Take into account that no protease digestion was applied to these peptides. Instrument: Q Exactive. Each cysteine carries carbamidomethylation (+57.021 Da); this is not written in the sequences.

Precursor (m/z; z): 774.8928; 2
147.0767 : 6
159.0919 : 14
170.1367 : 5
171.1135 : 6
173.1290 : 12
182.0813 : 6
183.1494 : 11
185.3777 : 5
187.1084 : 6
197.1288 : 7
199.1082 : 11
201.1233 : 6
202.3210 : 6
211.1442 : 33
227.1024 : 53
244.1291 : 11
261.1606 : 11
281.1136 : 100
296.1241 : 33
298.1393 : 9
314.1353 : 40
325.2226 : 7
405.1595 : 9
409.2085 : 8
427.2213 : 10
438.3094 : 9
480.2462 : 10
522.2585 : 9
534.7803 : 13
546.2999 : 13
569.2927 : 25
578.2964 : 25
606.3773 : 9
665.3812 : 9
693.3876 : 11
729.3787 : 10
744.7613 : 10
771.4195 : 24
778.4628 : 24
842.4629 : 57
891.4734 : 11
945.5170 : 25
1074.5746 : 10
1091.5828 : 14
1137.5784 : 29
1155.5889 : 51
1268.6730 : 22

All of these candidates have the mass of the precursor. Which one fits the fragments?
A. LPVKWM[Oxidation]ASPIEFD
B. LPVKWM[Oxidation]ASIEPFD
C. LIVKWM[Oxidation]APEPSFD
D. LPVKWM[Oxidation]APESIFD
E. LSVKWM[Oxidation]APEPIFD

D
Ion matches (b and y): 6 for A, 6 for B, 2 for C, 9 for D and 5 for E.

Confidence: very strong
Peak annotations: 281.11 [y(2)], 842.46 [b(7)], 227.10 [internal-PE], 1155.59 [b(10)], 314.14 [internal-PES], 211.14 [b(2)], 296.12 [internal-PES-H2O], 1137.58 [b(10)-H2O], 578.30 [b(10)^2], 569.29 [b(10)-H2O^2], 778.46 [b(7)-CH4SO], 771.42 [b(6)], 1268.67 [b(11)], 1091.58 [b(10)-CH4SO], 159.09 [W immonium], 534.78 [b(9)^2], 173.13 [internal-SI-CO], 183.15 [a(2)], 199.11 [internal-PE-CO], 261.16 [internal-IF], 427.22 [internal-PESI], 729.38 [internal-PVKWM[Oxidation]A], 298.14 [internal-APE], 606.38 [b(5)-H2O], 405.16 [internal-WM[Oxidation]A], 438.31 [b(4)], 197.13 [internal-PV], 325.22 [internal-PVK], 201.12 [internal-SI]